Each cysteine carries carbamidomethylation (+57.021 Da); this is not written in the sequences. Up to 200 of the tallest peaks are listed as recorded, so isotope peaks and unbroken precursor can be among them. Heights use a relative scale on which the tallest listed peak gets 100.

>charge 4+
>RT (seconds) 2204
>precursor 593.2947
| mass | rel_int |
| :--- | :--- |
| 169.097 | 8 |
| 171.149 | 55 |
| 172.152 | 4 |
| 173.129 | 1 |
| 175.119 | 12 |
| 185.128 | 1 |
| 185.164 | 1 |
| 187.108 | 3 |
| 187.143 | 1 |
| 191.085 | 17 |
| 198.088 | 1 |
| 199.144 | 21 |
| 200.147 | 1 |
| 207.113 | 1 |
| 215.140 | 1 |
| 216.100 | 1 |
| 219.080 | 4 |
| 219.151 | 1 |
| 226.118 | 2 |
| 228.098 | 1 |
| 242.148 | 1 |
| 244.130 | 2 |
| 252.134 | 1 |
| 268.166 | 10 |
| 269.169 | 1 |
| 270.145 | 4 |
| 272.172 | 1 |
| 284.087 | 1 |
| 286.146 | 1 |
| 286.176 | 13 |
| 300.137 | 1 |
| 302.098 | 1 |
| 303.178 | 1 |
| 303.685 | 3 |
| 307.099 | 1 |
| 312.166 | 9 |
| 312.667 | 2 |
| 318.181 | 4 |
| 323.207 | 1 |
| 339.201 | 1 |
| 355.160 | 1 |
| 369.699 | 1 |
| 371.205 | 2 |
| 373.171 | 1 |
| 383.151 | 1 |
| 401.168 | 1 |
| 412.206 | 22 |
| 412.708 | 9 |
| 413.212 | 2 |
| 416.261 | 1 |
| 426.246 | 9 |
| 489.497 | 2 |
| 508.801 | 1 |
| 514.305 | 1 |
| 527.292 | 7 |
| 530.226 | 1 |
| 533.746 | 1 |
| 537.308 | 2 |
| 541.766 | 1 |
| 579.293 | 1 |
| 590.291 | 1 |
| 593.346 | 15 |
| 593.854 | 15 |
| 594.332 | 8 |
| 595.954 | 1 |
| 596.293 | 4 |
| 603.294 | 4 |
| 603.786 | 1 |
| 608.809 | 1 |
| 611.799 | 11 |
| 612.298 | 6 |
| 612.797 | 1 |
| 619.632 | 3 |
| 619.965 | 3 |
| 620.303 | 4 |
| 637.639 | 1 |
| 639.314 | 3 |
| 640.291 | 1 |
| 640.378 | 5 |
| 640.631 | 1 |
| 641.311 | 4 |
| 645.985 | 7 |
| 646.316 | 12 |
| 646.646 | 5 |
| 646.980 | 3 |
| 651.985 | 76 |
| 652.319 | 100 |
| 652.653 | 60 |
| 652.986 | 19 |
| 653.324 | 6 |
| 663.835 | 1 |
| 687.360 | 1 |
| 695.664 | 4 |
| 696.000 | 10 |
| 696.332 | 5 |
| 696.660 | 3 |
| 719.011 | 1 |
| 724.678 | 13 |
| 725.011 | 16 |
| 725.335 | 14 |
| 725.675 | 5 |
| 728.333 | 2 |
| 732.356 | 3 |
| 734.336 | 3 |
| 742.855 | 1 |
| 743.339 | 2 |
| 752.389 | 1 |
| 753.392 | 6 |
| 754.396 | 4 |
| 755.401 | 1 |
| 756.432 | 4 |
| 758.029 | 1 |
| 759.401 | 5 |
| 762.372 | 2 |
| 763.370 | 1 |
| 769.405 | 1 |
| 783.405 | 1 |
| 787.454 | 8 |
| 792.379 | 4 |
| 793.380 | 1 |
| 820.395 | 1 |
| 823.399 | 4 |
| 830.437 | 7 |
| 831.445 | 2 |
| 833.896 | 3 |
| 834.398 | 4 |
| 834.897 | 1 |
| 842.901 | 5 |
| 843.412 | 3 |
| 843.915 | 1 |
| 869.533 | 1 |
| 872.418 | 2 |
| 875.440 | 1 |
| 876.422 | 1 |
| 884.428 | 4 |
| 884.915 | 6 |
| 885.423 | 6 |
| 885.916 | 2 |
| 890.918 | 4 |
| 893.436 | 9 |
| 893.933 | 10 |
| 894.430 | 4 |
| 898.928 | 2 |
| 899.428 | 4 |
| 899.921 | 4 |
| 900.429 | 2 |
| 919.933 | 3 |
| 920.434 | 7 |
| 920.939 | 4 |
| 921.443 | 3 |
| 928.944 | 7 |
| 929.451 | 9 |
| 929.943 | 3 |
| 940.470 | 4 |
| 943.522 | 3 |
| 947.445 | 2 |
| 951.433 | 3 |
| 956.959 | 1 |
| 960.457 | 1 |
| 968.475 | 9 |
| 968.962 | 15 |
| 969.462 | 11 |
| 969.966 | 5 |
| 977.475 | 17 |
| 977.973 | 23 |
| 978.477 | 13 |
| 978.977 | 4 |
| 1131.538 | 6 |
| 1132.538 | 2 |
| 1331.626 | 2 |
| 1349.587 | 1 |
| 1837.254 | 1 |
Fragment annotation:
175.119	y1
312.166	y4^2+
823.399	y6
412.206	y6^2+
533.746	y8^2+
611.799	y9^2+
742.855	y11^2+
792.379	y12^2+
842.901	y13^2+
893.436	y14^2+
595.954	y14^3+
928.944	y15^2+
619.632	y15^3+
977.475	y16^2+
651.985	y16^3+
695.664	y17^3+
724.678	y18^3+
199.144	b2
286.176	b3
603.294	y9-NH3^2+
734.336	y11-NH3^2+
833.896	y13-H2O^2+
834.398	y13-NH3^2+
884.428	y14-H2O^2+
884.915	y14-NH3^2+
919.933	y15-H2O^2+
968.475	y16-H2O^2+
968.962	y16-NH3^2+
268.166	b3-H2O
947.445	b17-NH3^2+
171.149	a2
169.097	int. PA
187.108	int. VS
191.085	int. SM-CO
219.080	int. SM
252.134	int. PAT-H2O
270.145	int. PAT
300.137	int. MPA
172.152	a2 isotope
200.147	b2 isotope
269.169	b3-H2O isotope
312.667	y4^2+ isotope
412.708	y6^2+ isotope
413.212	y6^2+ 2nd isotope
612.298	y9^2+ isotope
612.797	y9^2+ 2nd isotope
619.965	y15^3+ isotope
620.303	y15^3+ 2nd isotope
652.319	y16^3+ isotope
652.653	y16^3+ 2nd isotope
652.986	y16^3+ 3rd isotope
696.000	y17^3+ isotope
696.332	y17^3+ 2nd isotope
696.660	y17^3+ 3rd isotope
725.011	y18^3+ isotope
834.897	y13-NH3^2+ isotope
885.423	y14-NH3^2+ isotope
893.933	y14^2+ isotope
894.430	y14^2+ 2nd isotope
920.434	y15-H2O^2+ isotope
920.939	y15-H2O^2+ 2nd isotope
921.443	y15-H2O^2+ 3rd isotope
929.451	y15^2+ isotope
969.462	y16-NH3^2+ isotope
969.966	y16-NH3^2+ 2nd isotope
977.973	y16^2+ isotope
978.477	y16^2+ 2nd isotope
978.977	y16^2+ 3rd isotope
Plausible peptides:
#1 VVSMPATTVFDRQDAEYRER - confident
Mods: none | Chemical formula: C101H160N30O34S | Calculated monoisotopic mass: 2369.1434 Da | Precursor error: +2.7 ppm | Matched intensity: 72% | Bonds covered: 13 of 19

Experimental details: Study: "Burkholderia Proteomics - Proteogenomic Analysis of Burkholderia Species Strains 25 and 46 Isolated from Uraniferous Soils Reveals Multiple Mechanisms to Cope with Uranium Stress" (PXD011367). The sample was prepared from Burkholderia sp. H5.7(2011). Recorded for this sample: strain: SRS-46; genome: SAMN08567954; material: cells; treatment: uranyl nitrate; dose: 1000 µM uranium; time: 1 day; medium: 4 M medium with 0.04% yeast extract. The digestion used trypsin. Acquisition was done on Q Exactive.